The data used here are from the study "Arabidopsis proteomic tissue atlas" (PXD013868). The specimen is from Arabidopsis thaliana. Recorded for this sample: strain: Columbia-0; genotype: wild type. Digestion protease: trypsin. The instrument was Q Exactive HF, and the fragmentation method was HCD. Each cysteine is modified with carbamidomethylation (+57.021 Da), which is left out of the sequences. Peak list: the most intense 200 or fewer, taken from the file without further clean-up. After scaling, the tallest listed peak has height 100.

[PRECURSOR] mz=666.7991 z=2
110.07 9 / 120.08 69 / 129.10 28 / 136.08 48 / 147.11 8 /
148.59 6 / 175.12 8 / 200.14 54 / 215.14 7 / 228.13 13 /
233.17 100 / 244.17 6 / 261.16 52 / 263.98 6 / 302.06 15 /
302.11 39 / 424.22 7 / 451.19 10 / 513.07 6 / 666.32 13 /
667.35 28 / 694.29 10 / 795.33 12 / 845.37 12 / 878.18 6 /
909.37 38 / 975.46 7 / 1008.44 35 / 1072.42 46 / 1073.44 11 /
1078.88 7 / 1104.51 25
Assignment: LFYNTNEEM[+15.9949]R
Match probability: 0.99
Calculated mass: 1331.5816 Da; Precursor error: +1.5 ppm; Explained intensity: 55%; Cleavages seen: 6 of 9; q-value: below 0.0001; Measured neutral mass: 1331.584 Da; Stretches of unproven order: L1-F2, N6-E7, E8-M9
Ion assignments: 233.17: a2, 120.08: F immonium, 261.16: b2, 136.08: Y immonium, 1072.42: y8, 909.37: y7, 795.33: y6, 845.37: y7-CH4SO, 694.29: y5, 451.19: y3, 175.12: y1, 424.22: b3